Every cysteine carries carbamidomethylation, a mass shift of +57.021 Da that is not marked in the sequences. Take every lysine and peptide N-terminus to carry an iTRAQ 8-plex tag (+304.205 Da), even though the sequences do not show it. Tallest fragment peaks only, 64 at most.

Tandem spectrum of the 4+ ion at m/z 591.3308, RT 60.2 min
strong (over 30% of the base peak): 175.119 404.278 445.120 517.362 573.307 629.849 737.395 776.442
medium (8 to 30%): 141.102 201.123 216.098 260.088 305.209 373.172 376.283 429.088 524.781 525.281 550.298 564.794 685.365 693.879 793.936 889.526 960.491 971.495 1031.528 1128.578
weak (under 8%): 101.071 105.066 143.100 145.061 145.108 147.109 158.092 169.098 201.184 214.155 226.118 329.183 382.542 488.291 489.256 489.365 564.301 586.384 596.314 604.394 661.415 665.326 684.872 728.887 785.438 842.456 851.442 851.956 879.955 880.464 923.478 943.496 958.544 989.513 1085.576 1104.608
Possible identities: {"VLSGDLSQLPAGVRDFVER": 0.99}
Calculated monoisotopic mass: 2361.2959 Da; Mass error: -0.8 ppm; Intensity explained: 87%; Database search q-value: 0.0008
Explained peaks: 175.119 is y1, 550.298 is y4, 665.326 is y5, 489.256 is y8^2+, 524.781 is y9^2+, 573.307 is y10^2+, 382.542 is y10^3+, 629.849 is y11^2+, 693.879 is y12^2+, 737.395 is y13^2+, 793.936 is y14^2+, 851.442 is y15^2+, 879.955 is y16^2+, 923.478 is y17^2+, 404.278 is b1, 517.362 is b2, 604.394 is b3, 661.415 is b4, 776.442 is b5, 889.526 is b6, 1104.608 is b8, 158.092 is y1-NH3, 960.491 is y8-NH3, 1031.528 is y9-NH3, 1128.578 is y10-NH3, 564.301 is y10-H2O^2+, 564.794 is y10-NH3^2+, 684.872 is y12-H2O^2+, 685.365 is y12-NH3^2+, 728.887 is y13-NH3^2+, 785.438 is y14-NH3^2+, 842.456 is y15-H2O^2+, 971.495 is y18-NH3^2+, 586.384 is b3-H2O, 958.544 is b7-H2O, 1085.576 is b18-H2O^2+, 376.283 is a1, 489.365 is a2, 141.102 is internal PA-CO, 145.061 is internal SG, 169.098 is internal PA, 201.123 is internal LS, 216.098 is internal SQ, 226.118 is internal PAG, 260.088 is internal SGD, 329.183 is internal LSQ, 373.172 is internal LSGD, 596.314 is internal PAGVRD, 101.071 is imm Q, 305.209 is whole tag, 525.281 is y9^2+ M+1, 851.956 is y15^2+ M+1, 880.464 is y16^2+ M+1

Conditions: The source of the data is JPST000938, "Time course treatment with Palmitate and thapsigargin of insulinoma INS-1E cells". In terms of species, the sample is from Rattus rattus. The sample: material: INS-1E insulinoma cells; strain: INS-1E. The sample was digested using trypsin. Instrument = LTQ Orbitrap Velos; fragmentation = HCD.